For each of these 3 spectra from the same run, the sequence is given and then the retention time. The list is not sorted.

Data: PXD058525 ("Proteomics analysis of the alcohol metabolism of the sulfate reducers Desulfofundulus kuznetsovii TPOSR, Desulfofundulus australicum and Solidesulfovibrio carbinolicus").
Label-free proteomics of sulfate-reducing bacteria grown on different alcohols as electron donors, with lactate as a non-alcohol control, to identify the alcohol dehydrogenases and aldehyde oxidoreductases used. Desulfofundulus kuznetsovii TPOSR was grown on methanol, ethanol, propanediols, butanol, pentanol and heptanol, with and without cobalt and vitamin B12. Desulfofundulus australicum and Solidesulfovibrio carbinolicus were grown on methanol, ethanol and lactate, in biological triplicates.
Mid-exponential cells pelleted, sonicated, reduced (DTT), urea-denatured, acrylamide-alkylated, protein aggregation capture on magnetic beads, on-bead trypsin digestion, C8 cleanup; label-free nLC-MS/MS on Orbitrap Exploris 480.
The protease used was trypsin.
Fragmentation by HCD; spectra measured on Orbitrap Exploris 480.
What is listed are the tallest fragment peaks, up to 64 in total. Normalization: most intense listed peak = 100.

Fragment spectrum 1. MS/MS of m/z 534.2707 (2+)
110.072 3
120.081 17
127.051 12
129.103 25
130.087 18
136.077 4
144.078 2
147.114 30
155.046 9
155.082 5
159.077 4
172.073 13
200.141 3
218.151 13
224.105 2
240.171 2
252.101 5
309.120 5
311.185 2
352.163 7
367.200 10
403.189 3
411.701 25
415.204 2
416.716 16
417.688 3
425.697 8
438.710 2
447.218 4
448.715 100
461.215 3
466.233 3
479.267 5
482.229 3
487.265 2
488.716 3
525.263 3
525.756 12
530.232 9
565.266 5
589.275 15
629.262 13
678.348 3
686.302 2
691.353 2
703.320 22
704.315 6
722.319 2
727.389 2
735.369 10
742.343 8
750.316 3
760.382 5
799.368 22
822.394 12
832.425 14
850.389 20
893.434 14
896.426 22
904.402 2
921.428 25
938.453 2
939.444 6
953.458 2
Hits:
1. PGRYDNFAK (confidence 99%)
Ions assigned:
  448.715 y7-17^2+
  147.114 y1
  129.103 y1-18
  921.428 b8
  896.426 y7-17
  703.320 b6
  850.389 b7
  130.087 y1-17
  120.081 immonium F
  589.275 b5
  893.434 a8
  218.151 y2
  822.394 a7
  525.756 p-17^2+
  425.697 b7^2+
  352.163 b6^2+
  479.267 y4
  155.082 b2
  136.077 immonium Y
  525.263 p-18^2+
  461.215 b8^2+
  200.141 y2-18
  953.458 y8-17
  904.402 b8-17
  311.185 b3
Elution time: 13.7 minutes

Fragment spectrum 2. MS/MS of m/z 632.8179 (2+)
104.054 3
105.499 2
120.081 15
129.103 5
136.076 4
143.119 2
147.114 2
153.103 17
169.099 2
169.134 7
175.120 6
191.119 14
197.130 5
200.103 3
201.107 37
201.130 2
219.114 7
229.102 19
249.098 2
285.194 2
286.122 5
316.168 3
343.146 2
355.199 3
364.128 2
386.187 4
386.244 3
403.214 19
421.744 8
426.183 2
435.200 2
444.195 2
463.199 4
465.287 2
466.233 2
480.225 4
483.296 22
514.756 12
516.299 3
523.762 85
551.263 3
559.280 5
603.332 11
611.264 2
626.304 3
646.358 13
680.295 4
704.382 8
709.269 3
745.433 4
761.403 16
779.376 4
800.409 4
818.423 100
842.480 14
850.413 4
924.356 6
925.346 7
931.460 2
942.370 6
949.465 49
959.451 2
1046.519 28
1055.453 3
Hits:
1. FAPMGGTSIPMR (confidence 99%)
Ions assigned:
  818.423 y8
  523.762 y10^2+
  949.465 y9
  201.107 int PM-28
  1046.519 y10
  403.214 y3
  229.102 int PM
  761.403 y7
  120.081 immonium F
  191.119 a2
  514.756 y10-18^2+
  603.332 y5
  704.382 y6
  219.114 b2
  175.120 y1
  286.122 int PMG
  559.280 y11^2+
  800.409 y8-18
  386.187 y3-17
  316.168 b3
  516.299 y4
  104.054 immonium M
  169.099 int AP
  931.460 y9-18
  343.146 int PMGG
  444.195 int PMGGT
  466.233 y9-18^2+
Elution time: 27.1 minutes

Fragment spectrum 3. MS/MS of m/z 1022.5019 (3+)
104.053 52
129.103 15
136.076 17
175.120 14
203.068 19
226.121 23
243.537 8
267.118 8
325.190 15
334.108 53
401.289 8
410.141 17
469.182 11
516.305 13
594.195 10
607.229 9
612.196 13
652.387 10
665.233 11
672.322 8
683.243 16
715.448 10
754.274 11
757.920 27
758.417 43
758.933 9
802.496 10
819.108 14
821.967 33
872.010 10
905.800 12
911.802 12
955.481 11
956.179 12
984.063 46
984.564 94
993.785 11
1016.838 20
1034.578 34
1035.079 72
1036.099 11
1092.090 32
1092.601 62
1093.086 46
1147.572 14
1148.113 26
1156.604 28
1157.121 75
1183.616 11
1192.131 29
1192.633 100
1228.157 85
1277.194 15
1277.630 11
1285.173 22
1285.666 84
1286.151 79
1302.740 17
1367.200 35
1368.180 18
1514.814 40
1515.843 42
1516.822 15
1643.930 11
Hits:
1. SDMYDAAEDTPQVKPDGTLTQSAKDILR (confidence 99%)
Ions assigned:
  984.564 y18^2+ isotope
  1035.079 y19^2+ isotope
  1092.601 y20^2+ isotope
  334.108 b3
  104.053 immonium M
  984.063 y18^2+
  758.417 y14^2+ isotope
  1514.814 y14
  1034.578 y19^2+
  821.967 y15^2+
  1092.090 y20^2+
  1192.131 y22^2+
  1156.604 y21^2+
  757.920 y14^2+
  1148.113 y21-17^2+
  1285.173 y24^2+
  1016.838 p-17^3+
  203.068 b2
  410.141 int DMY
  1302.740 y12
  136.076 immonium Y
  683.243 b6
  325.190 int PQV
  175.120 y1
  516.305 y4
  612.196 b5
  665.233 b6-18
  1183.616 y22-17^2+
  754.274 b7
  715.448 y6
  594.195 b5-18
  401.289 y3
Elution time: 29.5 minutes